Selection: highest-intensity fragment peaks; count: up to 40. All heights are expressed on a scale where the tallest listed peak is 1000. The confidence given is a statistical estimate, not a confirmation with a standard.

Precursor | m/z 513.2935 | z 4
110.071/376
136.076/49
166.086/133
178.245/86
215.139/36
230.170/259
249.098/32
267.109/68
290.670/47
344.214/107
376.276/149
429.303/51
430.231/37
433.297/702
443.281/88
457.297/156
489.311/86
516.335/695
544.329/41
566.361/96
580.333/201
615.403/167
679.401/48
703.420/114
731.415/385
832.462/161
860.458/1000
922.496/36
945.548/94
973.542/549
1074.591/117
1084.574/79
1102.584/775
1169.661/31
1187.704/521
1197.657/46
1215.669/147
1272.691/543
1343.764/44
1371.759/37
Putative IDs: {"[+229.1629]-NLHHELELGVVM[+15.9949]GK[+229.1629]": "99%"}
PTMs: a TMT 6/10/11-plex tag on the N-terminus, oxidation on M12 and a TMT 6/10/11-plex tag on K14 | Elemental formula: C85[13C]8H154N22[15N]2O25S | Monoisotopic mass: 2049.1447 Da | Intensity explained: 86% | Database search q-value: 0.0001 | Protein's organism: Homo sapiens | Precursor neutral mass: 2049.145 Da | Residues whose order the peaks leave open: none
What each peak is: 110.071 is immonium H; 230.170 is intact tag; 249.098 is HE-H2O internal; 267.109 is HE internal; 290.670 is y(3)++; 344.214 is b(1)+; 376.276 is y(1)+; 429.303 is a(2)+; 433.297 is y(2)+; 457.297 is b(2)+; 516.335 is y(3)-CH4SO+; 566.361 is a(3)+; 580.333 is y(3)+; 615.403 is y(4)-CH4SO+; 679.401 is y(4)+; 703.420 is a(4)+; 731.415 is b(4)+; 832.462 is a(5)+; 860.458 is b(5)+; 945.548 is a(6)+; 973.542 is b(6)+; 1074.591 is a(7)+; 1084.574 is b(7)-H2O+; 1102.584 is b(7)+; 1197.657 is b(8)-H2O+; 1215.669 is b(8)+; 1272.691 is b(9)+; 1343.764 is a(10)+; 1371.759 is b(10)+

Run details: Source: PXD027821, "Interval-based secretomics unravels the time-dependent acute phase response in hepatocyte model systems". Origin (species): Homo sapiens. Conditions of this sample: material: secretome (cell culture supernatant). The sample was digested using trypsin. Measured on Q Exactive.